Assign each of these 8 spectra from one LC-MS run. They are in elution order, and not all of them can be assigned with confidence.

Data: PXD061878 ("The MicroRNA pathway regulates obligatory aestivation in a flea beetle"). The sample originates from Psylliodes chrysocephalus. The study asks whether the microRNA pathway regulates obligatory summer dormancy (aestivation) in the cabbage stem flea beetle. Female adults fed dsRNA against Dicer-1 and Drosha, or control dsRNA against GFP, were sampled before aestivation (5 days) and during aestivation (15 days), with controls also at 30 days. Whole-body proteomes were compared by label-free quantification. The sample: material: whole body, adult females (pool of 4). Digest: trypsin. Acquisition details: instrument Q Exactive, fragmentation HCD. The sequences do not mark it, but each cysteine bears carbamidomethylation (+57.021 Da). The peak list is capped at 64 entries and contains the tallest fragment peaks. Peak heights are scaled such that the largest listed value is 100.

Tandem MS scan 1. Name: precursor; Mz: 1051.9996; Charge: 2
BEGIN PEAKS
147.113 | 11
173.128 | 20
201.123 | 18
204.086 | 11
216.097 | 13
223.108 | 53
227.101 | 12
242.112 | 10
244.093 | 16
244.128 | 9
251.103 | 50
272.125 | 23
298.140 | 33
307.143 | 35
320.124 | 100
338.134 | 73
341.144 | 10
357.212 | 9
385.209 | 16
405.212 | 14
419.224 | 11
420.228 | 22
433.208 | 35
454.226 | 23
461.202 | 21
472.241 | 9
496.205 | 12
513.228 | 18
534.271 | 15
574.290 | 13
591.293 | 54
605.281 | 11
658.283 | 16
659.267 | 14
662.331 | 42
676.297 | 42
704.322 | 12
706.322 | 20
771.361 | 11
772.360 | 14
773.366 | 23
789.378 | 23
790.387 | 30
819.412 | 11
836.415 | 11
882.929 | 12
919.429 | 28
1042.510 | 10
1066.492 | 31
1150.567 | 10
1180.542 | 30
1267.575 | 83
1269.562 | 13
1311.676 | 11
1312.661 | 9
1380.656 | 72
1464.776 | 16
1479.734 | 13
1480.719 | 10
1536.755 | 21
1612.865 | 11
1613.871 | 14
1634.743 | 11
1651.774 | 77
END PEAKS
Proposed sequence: SYSIN(+0.98)GVLSNFEQAGNLCK as its M+1 isotope - very likely
Formula: C90H140N24O32S
Monoisotopic mass: 2100.9786 Da
From protein: C-type lectin domain-containing protein (PSYICH_LOCUS345, A0A9P0G637)
Residues whose order the peaks leave open: S1-Y2
Interpreted peaks:
* 147.11 = y1
* 173.13 = internal SI-CO
* 201.12 = internal SI
* 223.11 = a2
* 251.10 = b2
* 272.13 = internal N(+0.98)GV
* 307.14 = y2
* 320.12 = b3-H2O
* 338.13 = b3
* 357.21 = internal GVLS
* 385.21 = internal IN(+0.98)GV
* 420.23 = y3
* 433.21 = b4-H2O
* 534.27 = y4
* 591.29 = y5
* 662.33 = y6
* 704.32 = b7-H2O
* 773.37 = y7-NH3
* 790.39 = y7
* 882.93 = y16(2+)
* 919.43 = y8
* 1066.49 = y9
* 1180.54 = y10
* 1267.58 = y11
* 1380.66 = y12
* 1479.73 = y13
* 1536.76 = y14
* 1634.74 = y15-NH3
* 1651.77 = y15

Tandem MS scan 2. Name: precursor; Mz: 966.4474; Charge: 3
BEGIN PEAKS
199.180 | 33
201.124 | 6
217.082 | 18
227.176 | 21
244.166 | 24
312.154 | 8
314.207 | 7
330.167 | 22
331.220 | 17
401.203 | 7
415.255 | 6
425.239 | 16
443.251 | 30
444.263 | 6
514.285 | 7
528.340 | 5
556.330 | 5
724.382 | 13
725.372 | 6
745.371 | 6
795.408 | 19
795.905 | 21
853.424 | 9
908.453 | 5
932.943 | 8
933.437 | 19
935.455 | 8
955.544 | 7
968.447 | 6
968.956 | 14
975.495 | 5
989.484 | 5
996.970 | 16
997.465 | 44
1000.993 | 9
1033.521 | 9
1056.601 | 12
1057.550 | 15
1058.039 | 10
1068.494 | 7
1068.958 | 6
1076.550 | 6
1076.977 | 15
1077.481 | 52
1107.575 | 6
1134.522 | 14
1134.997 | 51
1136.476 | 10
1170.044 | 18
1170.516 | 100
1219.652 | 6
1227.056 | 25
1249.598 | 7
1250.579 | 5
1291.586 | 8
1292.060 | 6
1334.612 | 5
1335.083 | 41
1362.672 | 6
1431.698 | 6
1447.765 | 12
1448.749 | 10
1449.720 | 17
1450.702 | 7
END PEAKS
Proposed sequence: LISEIADCGACDTEWAVAVASAASDRR as its M+3 isotope - very likely
Formula: C119H192N36O44S2
Monoisotopic mass: 2893.3335 Da
From protein: Peptidase C1A papain C-terminal domain-containing protein (PSYICH_LOCUS11231, A0A9P0GID6)
Residues whose order the peaks leave open: A6-D7, C11-D12, T13-D25
Interpreted peaks:
* 199.18 = a2
* 227.18 = b2
* 312.15 = internal ISE-H2O
* 314.21 = b3
* 330.17 = internal ISE
* 331.22 = y2
* 401.20 = internal SEIA
* 415.26 = a4
* 425.24 = b4-H2O
* 443.25 = b4
* 528.34 = a5
* 556.33 = b5
* 724.38 = b7-H2O
* 745.37 = y7-NH3
* 795.41 = y15(2+)
* 795.91 = y15(2+)+i
* 932.94 = y17(2+)
* 933.44 = y17(2+)+i
* 968.45 = y18(2+)
* 968.96 = y18(2+)+i
* 996.97 = y19(2+)
* 997.47 = y19(2+)+i
* 1076.98 = y20(2+)
* 1077.48 = y20(2+)+i
* 1334.61 = y25(2+)

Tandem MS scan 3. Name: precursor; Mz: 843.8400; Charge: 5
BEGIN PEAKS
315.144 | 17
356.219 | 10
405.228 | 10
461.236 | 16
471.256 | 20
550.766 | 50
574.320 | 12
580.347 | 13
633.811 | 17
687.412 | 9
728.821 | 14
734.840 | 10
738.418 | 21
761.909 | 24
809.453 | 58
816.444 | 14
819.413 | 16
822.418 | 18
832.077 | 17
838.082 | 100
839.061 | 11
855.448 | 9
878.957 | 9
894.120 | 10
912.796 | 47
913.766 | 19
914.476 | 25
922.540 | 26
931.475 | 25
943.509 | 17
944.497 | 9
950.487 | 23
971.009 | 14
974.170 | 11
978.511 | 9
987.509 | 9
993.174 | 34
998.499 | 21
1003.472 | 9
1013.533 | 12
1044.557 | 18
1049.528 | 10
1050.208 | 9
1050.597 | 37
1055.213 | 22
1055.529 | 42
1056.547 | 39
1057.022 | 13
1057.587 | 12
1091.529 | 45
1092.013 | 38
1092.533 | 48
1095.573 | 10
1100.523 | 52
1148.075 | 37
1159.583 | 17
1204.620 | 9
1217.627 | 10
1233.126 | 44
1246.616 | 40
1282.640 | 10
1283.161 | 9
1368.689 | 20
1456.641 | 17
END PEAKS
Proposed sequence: KDNLPGLAIQWGAIGDVGLLADTQEDHRELEVGGTLQQR as its M+2 isotope - very likely
Formula: C182H294N54O61
Monoisotopic mass: 4212.1563 Da
From protein: Uncharacterized protein (PSYICH_LOCUS4384, A0A9P0CR35)
Residues whose order the peaks leave open: K1-L4, P5-L7, G15-D16, A21-D22, T23-E25, H27-L30, E31-R39
Interpreted peaks:
* 315.14 = internal QW
* 405.23 = b8(2+)
* 471.26 = b4
* 580.35 = internal PGLAIQ
* 738.42 = b7
* 761.91 = y13(2+)
* 809.45 = b8
* 816.44 = b16-H2O(2+)
* 819.41 = y14(2+)
* 822.42 = y22(3+)
* 855.45 = y23(3+)
* 912.80 = y25(3+)
* 922.54 = b9
* 950.49 = y26(3+)
* 974.17 = y27(3+)
* 987.51 = y9
* 993.17 = y28(3+)
* 998.50 = y17(2+)
* 1050.60 = b10
* 1055.21 = y29(3+)
* 1091.53 = y19(2+)
* 1148.08 = y20(2+)
* 1204.62 = y21(2+)
* 1233.13 = y22(2+)
* 1282.64 = y23(2+)
* 1368.69 = y25(2+)

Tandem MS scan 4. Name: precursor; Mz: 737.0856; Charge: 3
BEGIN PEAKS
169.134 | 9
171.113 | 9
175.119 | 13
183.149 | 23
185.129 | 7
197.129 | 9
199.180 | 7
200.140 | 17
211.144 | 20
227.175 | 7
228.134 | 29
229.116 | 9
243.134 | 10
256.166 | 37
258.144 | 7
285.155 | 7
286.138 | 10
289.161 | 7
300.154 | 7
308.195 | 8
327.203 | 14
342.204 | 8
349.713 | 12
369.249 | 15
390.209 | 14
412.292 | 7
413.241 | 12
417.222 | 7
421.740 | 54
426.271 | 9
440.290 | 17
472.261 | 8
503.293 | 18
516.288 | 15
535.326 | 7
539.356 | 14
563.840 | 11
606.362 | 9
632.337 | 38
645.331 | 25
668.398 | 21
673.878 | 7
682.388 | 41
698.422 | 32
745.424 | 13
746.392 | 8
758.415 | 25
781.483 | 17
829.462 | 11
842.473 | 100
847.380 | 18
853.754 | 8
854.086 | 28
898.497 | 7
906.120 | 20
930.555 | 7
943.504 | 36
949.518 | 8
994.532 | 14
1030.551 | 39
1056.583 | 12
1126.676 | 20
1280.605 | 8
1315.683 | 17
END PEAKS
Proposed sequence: AALLAVEILN(+0.98)GISTPIEITNR - very likely
Formula: C98H169N25O32
Monoisotopic mass: 2208.2365 Da
From protein: T-complex protein 1 subunit delta (PSYICH_LOCUS4729, A0A9P0GAJ2)
Residues whose order the peaks leave open: A1-L3, N10-I12
Interpreted peaks:
* 171.11 = internal AV
* 175.12 = y1
* 183.15 = internal PI-CO
* 185.13 = internal AL
* 199.18 = internal LL-CO
* 211.14 = internal PI
* 227.18 = internal LL
* 229.12 = internal VE
* 243.13 = internal EI
* 256.17 = b3
* 258.14 = internal GIS
* 286.14 = internal LN(+0.98)G
* 289.16 = y2
* 300.15 = internal AVE
* 342.20 = internal VEI
* 369.25 = b4
* 390.21 = y3
* 412.29 = a5
* 413.24 = internal LAVE
* 421.74 = y7(2+)
* 440.29 = b5
* 472.26 = y8(2+)
* 503.29 = y4
* 539.36 = b6
* 632.34 = y5
* 668.40 = b7
* 745.42 = y6
* 781.48 = b8
* 842.47 = y7
* 1030.55 = y9
* 1315.68 = y12

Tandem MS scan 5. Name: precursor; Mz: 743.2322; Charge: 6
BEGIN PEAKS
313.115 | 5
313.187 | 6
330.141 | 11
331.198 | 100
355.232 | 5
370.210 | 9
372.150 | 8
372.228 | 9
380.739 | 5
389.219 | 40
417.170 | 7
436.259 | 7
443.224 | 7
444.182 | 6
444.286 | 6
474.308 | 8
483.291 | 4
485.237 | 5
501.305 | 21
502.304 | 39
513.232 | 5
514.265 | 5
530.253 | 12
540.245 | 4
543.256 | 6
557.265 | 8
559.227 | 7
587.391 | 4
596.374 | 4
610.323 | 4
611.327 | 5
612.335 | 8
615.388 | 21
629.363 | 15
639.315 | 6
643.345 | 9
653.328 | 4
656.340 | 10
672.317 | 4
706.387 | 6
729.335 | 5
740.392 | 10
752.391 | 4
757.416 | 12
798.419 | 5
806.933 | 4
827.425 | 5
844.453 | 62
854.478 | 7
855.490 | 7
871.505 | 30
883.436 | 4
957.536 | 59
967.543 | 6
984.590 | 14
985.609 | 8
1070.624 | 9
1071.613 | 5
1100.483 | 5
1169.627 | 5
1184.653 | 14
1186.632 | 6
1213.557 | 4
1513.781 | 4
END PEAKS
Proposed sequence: FQLILQQIGQQNMGLNQELLSSQNIVNSQNILSQQGLPSK as its M+3 isotope - likely
Interpreted peaks:
* 313.19 = y3-H2O
* 330.14 = internal SQN
* 331.20 = y3
* 355.23 = internal QLI
* 370.21 = y7-H2O(2+)
* 372.15 = internal NQE
* 389.22 = b3
* 417.17 = internal SSQN
* 443.22 = internal SQNI
* 444.18 = internal NSQN
* 444.29 = y4
* 474.31 = a4
* 483.29 = y5-H2O
* 485.24 = internal LNQE
* 501.31 = y5
* 502.30 = b4
* 587.39 = a5
* 612.34 = y6-NH3
* 615.39 = b5
* 629.36 = y6
* 740.39 = y7-NH3
* 757.42 = y7
* 798.42 = y15-NH3(2+)
* 806.93 = y15(2+)
* 827.43 = y8-NH3
* 844.45 = y8
* 854.48 = b7-NH3
* 871.51 = b7
* 957.54 = y9
* 984.59 = b8
* 1070.62 = y10
* 1184.65 = y11

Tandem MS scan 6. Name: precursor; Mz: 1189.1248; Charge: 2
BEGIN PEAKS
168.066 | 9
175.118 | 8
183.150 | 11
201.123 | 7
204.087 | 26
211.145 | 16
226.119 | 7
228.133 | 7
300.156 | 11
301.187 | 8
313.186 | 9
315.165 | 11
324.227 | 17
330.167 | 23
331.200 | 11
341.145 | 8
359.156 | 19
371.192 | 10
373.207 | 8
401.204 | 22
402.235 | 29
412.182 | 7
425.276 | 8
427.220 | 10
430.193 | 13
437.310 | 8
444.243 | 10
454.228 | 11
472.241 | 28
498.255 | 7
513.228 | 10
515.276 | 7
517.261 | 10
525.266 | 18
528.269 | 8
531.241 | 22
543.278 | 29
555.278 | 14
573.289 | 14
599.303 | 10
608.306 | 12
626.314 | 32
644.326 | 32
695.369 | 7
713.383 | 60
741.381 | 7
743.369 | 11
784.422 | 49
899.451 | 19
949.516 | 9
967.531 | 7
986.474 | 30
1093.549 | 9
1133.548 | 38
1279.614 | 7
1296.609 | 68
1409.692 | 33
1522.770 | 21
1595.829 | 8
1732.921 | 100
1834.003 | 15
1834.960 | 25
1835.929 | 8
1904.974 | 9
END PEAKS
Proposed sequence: TDIAAATPILIYFSDAPVDTGPK as its M+1 isotope - near certain
Formula: C109H170N24O35
Monoisotopic mass: 2375.2260 Da
From protein: NTF2 domain-containing protein (PSYICH_LOCUS7055, A0A9P0G897)
Residues whose order the peaks leave open: T1-I3, P17-V18, G21-K23
Interpreted peaks:
* 183.15 = internal PI-CO
* 211.15 = internal PI
* 300.16 = internal DIA
* 301.19 = y3
* 315.17 = internal AAAT
* 324.23 = internal PIL
* 330.17 = b3
* 371.19 = internal DIAA
* 373.21 = a4
* 401.20 = b4
* 402.24 = y4
* 425.28 = internal TPIL
* 437.31 = internal PILI
* 444.24 = a5
* 454.23 = b5-H2O
* 472.24 = b5
* 517.26 = y5
* 525.27 = b6-H2O
* 543.28 = b6
* 599.30 = y6-NH3
* 626.31 = b7-H2O
* 644.33 = b7
* 695.37 = y7-H2O
* 713.38 = y7
* 741.38 = b8
* 784.42 = y8
* 899.45 = y9
* 986.47 = y10
* 1133.55 = y11
* 1296.61 = y12
* 1409.69 = y13
* 1522.77 = y14
* 1732.92 = y16

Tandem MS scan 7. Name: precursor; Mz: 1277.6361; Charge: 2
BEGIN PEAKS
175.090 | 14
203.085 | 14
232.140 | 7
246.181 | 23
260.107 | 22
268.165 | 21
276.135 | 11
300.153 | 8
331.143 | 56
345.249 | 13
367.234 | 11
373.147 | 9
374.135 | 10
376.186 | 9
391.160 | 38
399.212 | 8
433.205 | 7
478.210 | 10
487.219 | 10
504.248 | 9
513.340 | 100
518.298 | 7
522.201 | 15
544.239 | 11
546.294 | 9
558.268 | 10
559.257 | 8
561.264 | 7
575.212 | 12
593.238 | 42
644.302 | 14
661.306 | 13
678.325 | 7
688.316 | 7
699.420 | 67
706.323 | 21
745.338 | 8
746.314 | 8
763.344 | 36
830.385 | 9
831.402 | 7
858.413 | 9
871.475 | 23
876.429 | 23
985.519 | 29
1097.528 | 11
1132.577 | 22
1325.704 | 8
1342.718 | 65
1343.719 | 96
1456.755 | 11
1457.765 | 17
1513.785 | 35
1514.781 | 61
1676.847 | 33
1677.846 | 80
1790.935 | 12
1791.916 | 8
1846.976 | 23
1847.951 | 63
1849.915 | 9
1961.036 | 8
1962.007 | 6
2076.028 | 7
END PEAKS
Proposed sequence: AMQFDIGIYGNPLFNGDWPAVVK as its M+2 isotope - likely; else AMQFDIGIYGN(+0.98)PLFNGDWPAVVK as its M+1 isotope - long shot
Either deamidation, or the instrument picked a heavier isotope.
Interpreted peaks for the first candidate:
* 175.09 = a2
* 203.09 = b2
* 246.18 = y2
* 260.11 = internal MQ
* 268.17 = internal PAV
* 276.14 = internal QF
* 331.14 = b3
* 345.25 = y3
* 367.23 = internal PAVV
* 376.19 = internal FDI
* 391.16 = internal QFD
* 433.21 = internal FDIG
* 478.21 = b4
* 504.25 = internal QFDI
* 513.34 = y5
* 522.20 = internal MQFD
* 593.24 = b5
* 644.30 = internal PLFNGD
* 678.33 = a6
* 688.32 = b6-H2O
* 699.42 = y6
* 706.32 = b6
* 745.34 = b7-H2O
* 746.31 = b7-NH3
* 763.34 = b7
* 858.41 = b8-H2O
* 871.48 = y8
* 876.43 = b8
* 985.52 = y9
* 1132.58 = y10
* 1342.72 = y12
* 1343.72 = y12+i
* 1456.76 = y13
* 1457.77 = y13+i
* 1513.79 = y14
* 1514.78 = y14+i
* 1676.85 = y15
* 1677.85 = y15+i

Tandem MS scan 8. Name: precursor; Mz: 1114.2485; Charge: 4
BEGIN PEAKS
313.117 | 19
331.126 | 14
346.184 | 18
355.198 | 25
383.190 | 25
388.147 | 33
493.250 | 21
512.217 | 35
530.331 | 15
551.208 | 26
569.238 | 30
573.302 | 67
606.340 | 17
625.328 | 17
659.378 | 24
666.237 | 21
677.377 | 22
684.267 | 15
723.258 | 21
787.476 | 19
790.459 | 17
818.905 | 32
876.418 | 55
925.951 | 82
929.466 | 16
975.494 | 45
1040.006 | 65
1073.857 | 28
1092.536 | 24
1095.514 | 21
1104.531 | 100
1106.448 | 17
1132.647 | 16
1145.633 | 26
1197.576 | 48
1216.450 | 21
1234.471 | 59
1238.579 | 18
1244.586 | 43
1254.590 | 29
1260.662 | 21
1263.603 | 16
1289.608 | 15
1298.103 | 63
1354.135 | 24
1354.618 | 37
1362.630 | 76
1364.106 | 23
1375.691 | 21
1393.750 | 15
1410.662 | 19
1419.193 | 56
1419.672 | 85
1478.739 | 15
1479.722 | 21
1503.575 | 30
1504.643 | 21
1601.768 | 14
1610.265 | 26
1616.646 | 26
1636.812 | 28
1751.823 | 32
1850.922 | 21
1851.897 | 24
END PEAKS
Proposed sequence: DSQGYDGPPGMEPDGIIESNWEEVVDNFDDMNLKEELLR as its M+1 isotope - near certain
Formula: C191H286N48O71S2
Monoisotopic mass: 4451.9686 Da
From protein: Eukaryotic initiation factor 4A (PSYICH_LOCUS13145, A0A9P0GLY0)
Residues whose order the peaks leave open: D1-Q3, P8-E12, P13-G15, N27-F28, M31-L33, E36-R39
Interpreted peaks:
* 313.12 = b3-H2O
* 331.13 = b3
* 383.19 = internal PDGI
* 388.15 = b4
* 512.22 = internal PPGME
* 530.33 = y4
* 551.21 = b5
* 659.38 = y5
* 666.24 = b6
* 723.26 = b7
* 787.48 = y6
* 818.91 = y13(2+)
* 876.42 = y14(2+)
* 925.95 = y15(2+)
* 975.49 = y16(2+)
* 1040.01 = y17(2+)
* 1073.86 = y27(3+)
* 1095.51 = y18-H2O(2+)
* 1104.53 = y18(2+)
* 1145.63 = y9
* 1197.58 = y19(2+)
* 1216.45 = b12-H2O
* 1234.47 = b12
* 1254.59 = y20(2+)
* 1260.66 = y10
* 1289.61 = y21-NH3(2+)
* 1298.10 = y21(2+)
* 1354.14 = y22-NH3(2+)
* 1362.63 = y22(2+)
* 1375.69 = y11
* 1410.66 = y23-NH3(2+)
* 1419.19 = y23(2+)
* 1503.58 = b15
* 1601.77 = y27-NH3(2+)
* 1610.27 = y27(2+)
* 1616.65 = b16
* 1636.81 = y13
* 1751.82 = y14
* 1850.92 = y15